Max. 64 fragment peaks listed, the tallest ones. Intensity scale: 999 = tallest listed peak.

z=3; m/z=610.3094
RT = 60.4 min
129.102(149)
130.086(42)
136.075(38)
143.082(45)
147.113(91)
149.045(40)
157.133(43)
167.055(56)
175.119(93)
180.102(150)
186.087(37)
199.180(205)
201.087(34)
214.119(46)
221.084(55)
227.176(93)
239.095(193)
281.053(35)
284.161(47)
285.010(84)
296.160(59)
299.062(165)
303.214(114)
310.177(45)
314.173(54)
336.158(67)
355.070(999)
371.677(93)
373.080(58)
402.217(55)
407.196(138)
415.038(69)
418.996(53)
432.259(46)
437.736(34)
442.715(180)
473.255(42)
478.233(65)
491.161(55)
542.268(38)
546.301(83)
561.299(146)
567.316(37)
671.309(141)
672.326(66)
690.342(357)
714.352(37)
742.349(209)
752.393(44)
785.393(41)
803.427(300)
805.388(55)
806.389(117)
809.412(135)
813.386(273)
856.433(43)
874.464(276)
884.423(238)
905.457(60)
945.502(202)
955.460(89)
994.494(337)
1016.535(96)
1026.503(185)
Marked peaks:
690.342 y5
803.427 y6
874.464 y7
813.386 b7
884.423 b8
742.349 b6
945.502 y8
1026.503 b10
442.715 b8^2
561.299 y4
671.309 b5
407.196 b7^2
303.214 y2
1016.535 y9
175.119 y1
371.677 b6^2
955.460 b9
336.158 b5^2
672.326 y5-H2O
478.233 b9^2
296.160 AIE-H2O internal
402.217 y6^2
314.173 AIE internal
432.259 y3
214.119 AAA internal
143.082 AA internal
856.433 a8
473.255 y8^2
785.393 a7
542.268 b4
714.352 a6
201.087 EA internal
437.736 y7^2
Call: RQQEEAAAAAIEEEKR [very high]
PTMs: none
Mass error: -0.6 ppm
Share of listed intensity explained: 52%
Cleavages seen: 12 of 15
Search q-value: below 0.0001
Measured neutral mass: 1827.906 Da
Residues whose order the peaks leave open: R1-E4
Likely also present: ILGQGGQGTVYK (2+, m/z 610.84): y1 147.113, b2 227.176, y2 310.177, y5 567.316, y7 752.393, y8 809.412, y10 994.494

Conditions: Derived from Arabidopsis thaliana. Protease: trypsin. Instrument | Q Exactive Plus.